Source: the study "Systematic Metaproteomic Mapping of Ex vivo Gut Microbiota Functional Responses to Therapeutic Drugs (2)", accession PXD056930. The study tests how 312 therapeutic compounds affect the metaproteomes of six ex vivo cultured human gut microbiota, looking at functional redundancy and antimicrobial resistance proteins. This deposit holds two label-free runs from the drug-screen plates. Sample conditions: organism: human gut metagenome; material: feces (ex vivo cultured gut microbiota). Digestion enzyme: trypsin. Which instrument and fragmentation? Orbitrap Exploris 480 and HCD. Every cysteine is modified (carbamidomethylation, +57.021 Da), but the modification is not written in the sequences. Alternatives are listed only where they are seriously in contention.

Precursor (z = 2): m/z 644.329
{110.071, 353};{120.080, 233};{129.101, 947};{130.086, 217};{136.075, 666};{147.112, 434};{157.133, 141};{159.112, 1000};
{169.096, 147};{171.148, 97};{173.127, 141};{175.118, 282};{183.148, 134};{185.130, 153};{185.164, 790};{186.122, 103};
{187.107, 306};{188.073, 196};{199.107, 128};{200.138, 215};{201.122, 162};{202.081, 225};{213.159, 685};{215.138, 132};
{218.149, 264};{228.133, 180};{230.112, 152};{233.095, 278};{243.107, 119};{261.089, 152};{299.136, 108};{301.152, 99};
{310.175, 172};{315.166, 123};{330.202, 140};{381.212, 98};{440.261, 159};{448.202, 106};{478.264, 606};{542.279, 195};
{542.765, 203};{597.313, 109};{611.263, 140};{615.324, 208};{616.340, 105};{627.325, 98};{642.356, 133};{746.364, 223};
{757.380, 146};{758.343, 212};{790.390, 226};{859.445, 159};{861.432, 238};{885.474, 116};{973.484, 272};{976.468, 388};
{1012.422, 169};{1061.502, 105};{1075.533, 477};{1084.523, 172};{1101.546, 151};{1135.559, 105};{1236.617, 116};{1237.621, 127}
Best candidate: SVQNLMHPAYK
Probability: 99%
Modifications: none
Molecular formula: C57H90N16O16S
Backbone bonds with an ion: 9 of 10
Neutral mass: 1286.643 Da
Peptide ends: one end was not made by the enzyme
Fragment ions: 147.112: y1+ | 310.175: y2+ | 381.212: y3+ | 478.264: y4+ | 615.324: y5+ | 746.364: y6+ | 859.445: y7+ | 973.484: y8+ | 1101.546: y9+ | 187.107: b2+ | 315.166: b3+ | 129.101: y1-H2O+ | 130.086: y1-NH3+ | 1084.523: y9-NH3+ | 542.765: y9-NH3++ | 169.096: b2-H2O+ | 159.112: a2+ | 110.071: imm(H) | 136.075: imm(Y)